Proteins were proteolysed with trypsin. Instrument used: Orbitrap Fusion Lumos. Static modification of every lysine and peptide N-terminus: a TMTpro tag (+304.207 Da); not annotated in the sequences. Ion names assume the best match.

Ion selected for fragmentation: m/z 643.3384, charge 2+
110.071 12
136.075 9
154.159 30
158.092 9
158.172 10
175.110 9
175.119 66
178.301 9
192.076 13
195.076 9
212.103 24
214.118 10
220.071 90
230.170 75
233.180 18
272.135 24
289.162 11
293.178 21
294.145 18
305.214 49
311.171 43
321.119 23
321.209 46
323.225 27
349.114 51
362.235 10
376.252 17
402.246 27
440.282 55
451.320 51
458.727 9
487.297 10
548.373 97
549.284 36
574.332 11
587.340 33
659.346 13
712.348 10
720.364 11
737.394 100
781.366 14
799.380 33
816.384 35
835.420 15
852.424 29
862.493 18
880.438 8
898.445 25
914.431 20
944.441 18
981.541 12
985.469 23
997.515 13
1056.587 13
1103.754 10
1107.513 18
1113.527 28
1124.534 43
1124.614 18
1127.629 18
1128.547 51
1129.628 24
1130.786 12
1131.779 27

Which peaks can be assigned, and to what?
y1 at 175.119, y2 at 289.162, y4 at 487.297, y5 at 574.332, y6 at 737.394, y7 at 852.424, b2 at 549.284, b3 at 712.348, b4 at 799.380, b5 at 898.445, b6 at 997.515, y1-NH3 at 158.092, y2-NH3 at 272.135, y6-NH3 at 720.364, b4-H2O at 781.366, b5-H2O at 880.438, Y immonium at 136.075, intact tag at 305.214

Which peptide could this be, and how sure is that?
1) EDYSVVNR (near certain, 99%)

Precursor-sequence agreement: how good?
Expected m/z 643.3390; deviation -1.0 ppm.